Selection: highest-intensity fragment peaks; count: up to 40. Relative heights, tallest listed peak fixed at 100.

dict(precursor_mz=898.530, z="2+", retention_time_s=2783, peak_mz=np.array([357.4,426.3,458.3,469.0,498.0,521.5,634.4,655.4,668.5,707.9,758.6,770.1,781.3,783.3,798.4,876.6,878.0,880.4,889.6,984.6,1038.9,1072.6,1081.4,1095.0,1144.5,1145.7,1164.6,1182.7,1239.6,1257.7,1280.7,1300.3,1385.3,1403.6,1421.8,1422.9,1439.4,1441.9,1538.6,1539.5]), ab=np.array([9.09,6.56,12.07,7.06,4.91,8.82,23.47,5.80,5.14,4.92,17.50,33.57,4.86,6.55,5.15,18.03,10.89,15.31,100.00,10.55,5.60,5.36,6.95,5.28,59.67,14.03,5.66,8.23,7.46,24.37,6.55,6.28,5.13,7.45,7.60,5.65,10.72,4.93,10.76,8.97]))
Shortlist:
  EKPALIC[Carbamidomethyl]LINSVTPLK (90%)
Mods: carbamidomethylation on C7
Explained intensity: 60%
Bond coverage: 9 of 15
Protein: Methyltransferase (mtgB, A0A1F2PLH1)
Precursor neutral mass: 1795.045 Da
Marked peaks: {"y3": 357.4, "b4": 426.3, "y4": 458.3, "b5-H2O": 521.5, "b6-H2O": 634.4, "y7": 758.6, "y14(2+)": 770.1, "precursor-H2O(2+)": 889.6, "y9": 984.6, "y10": 1144.5, "y11": 1257.7, "b13-H2O": 1421.8, "y13": 1441.9}

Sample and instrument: The study's record names Acetobacterium wieringae and Anaerotignum neopropionicum DSM 3847. Recorded for this sample: strain: Acetobacterium wieringae strain JM + Anaerotignum neopropionicum DSM 3847; material: cell pellet; treatment: carbon monoxide with 20 mM acetate; medium: basal medium with 1 mM formate, 0.1 g/L yeast extract, 20 mM acetate, CO/N2/CO2 (50:30:20) headspace; time: day 4; extract: SDS lysate, in-gel trypsin digest; fraction: gel slice 1. The protease used was trypsin. Tandem mass spectra were obtained on LTQ Orbitrap by means of CID fragmentation. Fragment m/z values are accurate only to about 0.5.